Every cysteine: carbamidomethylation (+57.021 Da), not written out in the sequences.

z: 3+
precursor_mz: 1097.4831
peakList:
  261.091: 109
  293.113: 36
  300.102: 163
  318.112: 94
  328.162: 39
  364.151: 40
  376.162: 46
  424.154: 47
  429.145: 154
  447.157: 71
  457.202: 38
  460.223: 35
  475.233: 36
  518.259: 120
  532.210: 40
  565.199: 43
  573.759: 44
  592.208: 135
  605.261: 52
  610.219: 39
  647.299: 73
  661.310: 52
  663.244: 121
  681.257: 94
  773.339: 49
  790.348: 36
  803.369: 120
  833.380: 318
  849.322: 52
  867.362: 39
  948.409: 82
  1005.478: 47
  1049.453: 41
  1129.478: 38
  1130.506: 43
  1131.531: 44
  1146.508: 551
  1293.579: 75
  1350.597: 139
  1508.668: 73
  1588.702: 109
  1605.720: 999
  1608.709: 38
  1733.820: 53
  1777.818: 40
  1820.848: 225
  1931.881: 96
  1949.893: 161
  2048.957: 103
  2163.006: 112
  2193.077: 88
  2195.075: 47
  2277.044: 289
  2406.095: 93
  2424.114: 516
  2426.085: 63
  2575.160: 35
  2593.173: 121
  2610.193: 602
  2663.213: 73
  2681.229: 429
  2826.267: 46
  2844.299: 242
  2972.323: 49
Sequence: EGMEYAWFNNVESKPGTGFPTDWENQEK
Confidence: 0.99
Molecular formula: C147H204N36O49S
Precursor mass error: -0.7 ppm
Matched intensity: 91%
Cleavages seen: 21 of 27
Source protein: nitrate reductase (quinone) (narH, A0A144I235)
Fragment annotation: 1605.720 = y14+ | 2610.193 = y22+ | 1146.508 = y9+ | 2424.114 = y21+ | 2681.229 = y23+ | 833.380 = y6+ | 2277.044 = y20+ | 2844.299 = y24+ | 1820.848 = y16+ | 300.102 = b3-H2O+ | 1949.893 = y17+ | 429.145 = b4-H2O+ | 1350.597 = y11+ | 592.208 = b5-H2O+ | 663.244 = b6-H2O+ | 2593.173 = y22-NH3+ | 803.369 = y14++ | 518.259 = y4+ | 2163.006 = y19+ | 1588.702 = y14-NH3+ | 261.091 = internal-ME | 2048.957 = y18+ | 1931.881 = y17-H2O+ | 681.257 = b6+ | 318.112 = b3+ | 2406.095 = y21-H2O+ | 948.409 = y7+ | 1293.579 = y10+ | 2663.213 = y23-H2O+ | 1508.668 = y13+ | 647.299 = y5+ | 447.157 = b4+ | 1733.820 = y15+ | 849.322 = b7-H2O+ | 424.154 = internal-MEY | 2826.267 = y24-H2O+ | 376.162 = internal-FNN | 573.759 = y9++ | 1130.506 = y20-NH3++ | 1049.453 = y8+ | 364.151 = internal-EYA | 328.162 = internal-NNV | 610.219 = b5+ | 457.202 = internal-NNVE | 1129.478 = y9-NH3+ | 293.113 = internal-EY | 475.233 = internal-FNNV | 460.223 = internal-PGTGF

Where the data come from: The specimen is from Enterobacter cloacae. Recorded for this sample: strain: ATCC 23355; material: cell lysate; extract: streptavidin enrichment of click-labelled proteins. The proteins underwent trypsin digestion. Data were collected on Q Exactive Plus. Note that fragments of known charge are reported as if singly charged.